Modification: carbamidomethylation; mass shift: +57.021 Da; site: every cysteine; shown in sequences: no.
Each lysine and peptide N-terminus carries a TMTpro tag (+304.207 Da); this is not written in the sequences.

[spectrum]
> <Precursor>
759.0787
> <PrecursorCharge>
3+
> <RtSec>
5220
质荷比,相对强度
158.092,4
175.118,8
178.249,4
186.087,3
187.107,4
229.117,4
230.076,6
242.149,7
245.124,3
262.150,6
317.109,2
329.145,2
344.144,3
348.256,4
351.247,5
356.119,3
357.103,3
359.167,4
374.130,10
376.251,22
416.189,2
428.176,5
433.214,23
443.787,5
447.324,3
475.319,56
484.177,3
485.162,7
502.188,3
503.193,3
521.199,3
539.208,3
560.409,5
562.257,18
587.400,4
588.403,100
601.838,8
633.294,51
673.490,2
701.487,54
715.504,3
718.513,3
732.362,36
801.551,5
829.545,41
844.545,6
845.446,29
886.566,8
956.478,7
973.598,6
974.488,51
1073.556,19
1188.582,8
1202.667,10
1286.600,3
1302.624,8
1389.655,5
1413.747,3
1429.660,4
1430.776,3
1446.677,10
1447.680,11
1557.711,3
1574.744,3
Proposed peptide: AVILQGSNDVELVAEGNSR, 0.99
Modified residues: only the fixed ones; Mass error: +0.1 ppm; Share of listed intensity explained: 90%; Protein's organism: Homo sapiens; Measured neutral mass: 2274.214 Da
Fragment matches:
- 158.092: y1-NH3
- 175.118: y1
- 186.087: internal-QG
- 229.117: internal-VE
- 230.076: internal-ND
- 242.149: internal-LQ
- 245.124: y2-NH3
- 262.150: y2
- 317.109: internal-SND
- 329.145: internal-NDV
- 344.144: internal-DVE
- 348.256: a1
- 359.167: y3-NH3
- 374.130: internal-GSND
- 376.251: b1
- 416.189: y4-NH3
- 433.214: y4
- 447.324: a2
- 475.319: b2
- 560.409: a3
- 562.257: y5
- 588.403: b3
- 633.294: y6
- 673.490: a4
- 701.487: b4
- 732.362: y7
- 801.551: a5
- 829.545: b5
- 845.446: y8
- 886.566: b6
- 956.478: y9-H2O
- 973.598: b7
- 974.488: y9
- 1073.556: y10
- 1188.582: y11
- 1202.667: b9
- 1302.624: y12
- 1389.655: y13
- 1413.747: b11-NH3
- 1429.660: y14-NH3
- 1430.776: b11
- 1446.677: y14
- 1447.680: y14 isotope
- 1557.711: y15-NH3
- 1574.744: y15

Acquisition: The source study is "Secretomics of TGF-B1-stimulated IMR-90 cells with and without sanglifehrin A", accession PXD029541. Taxonomy: Homo sapiens. Enzyme: trypsin.